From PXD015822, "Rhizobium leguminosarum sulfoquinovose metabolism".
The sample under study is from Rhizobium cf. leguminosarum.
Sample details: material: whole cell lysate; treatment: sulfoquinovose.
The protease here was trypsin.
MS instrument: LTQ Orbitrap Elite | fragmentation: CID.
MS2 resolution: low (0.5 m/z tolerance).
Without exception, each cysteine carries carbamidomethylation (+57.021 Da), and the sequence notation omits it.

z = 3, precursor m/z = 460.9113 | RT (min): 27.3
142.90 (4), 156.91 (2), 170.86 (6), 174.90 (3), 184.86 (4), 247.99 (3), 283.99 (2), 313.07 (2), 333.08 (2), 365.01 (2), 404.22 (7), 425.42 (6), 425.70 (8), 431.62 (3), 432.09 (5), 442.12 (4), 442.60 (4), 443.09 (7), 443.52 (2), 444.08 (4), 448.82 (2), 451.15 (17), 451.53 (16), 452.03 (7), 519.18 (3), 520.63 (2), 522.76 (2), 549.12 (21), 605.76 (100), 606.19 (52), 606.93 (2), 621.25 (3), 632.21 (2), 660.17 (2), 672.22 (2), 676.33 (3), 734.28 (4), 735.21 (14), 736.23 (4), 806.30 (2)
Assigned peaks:
b2 170.86
y1 174.90
b3 283.99
y3 333.08
b10-H2O++ 451.15
y5 519.18
y10++ 520.63
b6 or y11++ 549.12
y12++ 605.76
y6 632.21
Sequence: AVIGAHAEIGEGTR, probability 0.99
Molecular formula: C58H97N19O20; Calculated monoisotopic mass: 1379.7157 Da; Explained intensity: 46%; Observed mass: 1379.712 Da; Specificity: one end was not made by the enzyme